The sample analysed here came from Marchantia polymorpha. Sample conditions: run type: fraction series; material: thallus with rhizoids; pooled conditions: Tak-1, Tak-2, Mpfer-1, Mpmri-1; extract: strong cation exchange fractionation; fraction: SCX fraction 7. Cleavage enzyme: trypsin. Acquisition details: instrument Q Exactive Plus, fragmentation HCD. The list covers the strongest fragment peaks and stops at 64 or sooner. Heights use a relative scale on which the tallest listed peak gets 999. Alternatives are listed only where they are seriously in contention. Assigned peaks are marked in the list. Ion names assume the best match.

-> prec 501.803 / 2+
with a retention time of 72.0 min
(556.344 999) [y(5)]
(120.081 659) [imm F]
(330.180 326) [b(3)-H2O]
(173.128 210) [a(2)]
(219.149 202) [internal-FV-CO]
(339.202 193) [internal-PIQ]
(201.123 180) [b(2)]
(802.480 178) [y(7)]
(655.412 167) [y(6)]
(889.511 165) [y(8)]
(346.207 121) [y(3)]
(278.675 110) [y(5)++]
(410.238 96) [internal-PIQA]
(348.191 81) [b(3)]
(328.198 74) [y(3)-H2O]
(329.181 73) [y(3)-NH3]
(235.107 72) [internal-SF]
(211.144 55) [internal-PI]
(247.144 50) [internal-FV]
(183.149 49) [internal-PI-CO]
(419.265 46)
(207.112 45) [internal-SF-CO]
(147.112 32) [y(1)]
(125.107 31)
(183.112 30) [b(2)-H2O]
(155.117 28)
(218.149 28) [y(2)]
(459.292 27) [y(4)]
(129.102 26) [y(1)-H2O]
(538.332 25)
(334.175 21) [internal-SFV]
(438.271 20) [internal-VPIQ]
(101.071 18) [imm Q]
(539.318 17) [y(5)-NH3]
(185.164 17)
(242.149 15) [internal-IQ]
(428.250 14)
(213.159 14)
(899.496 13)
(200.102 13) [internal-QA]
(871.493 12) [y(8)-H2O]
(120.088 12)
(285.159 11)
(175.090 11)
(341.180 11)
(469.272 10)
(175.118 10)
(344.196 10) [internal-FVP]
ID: LSFVPIQAK (0.99)
Chemical formula: C48H79N11O12; Bonds covered: 8 of 8; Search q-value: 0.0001; Measured neutral mass: 1001.591 Da; Residues the ladder does not order: none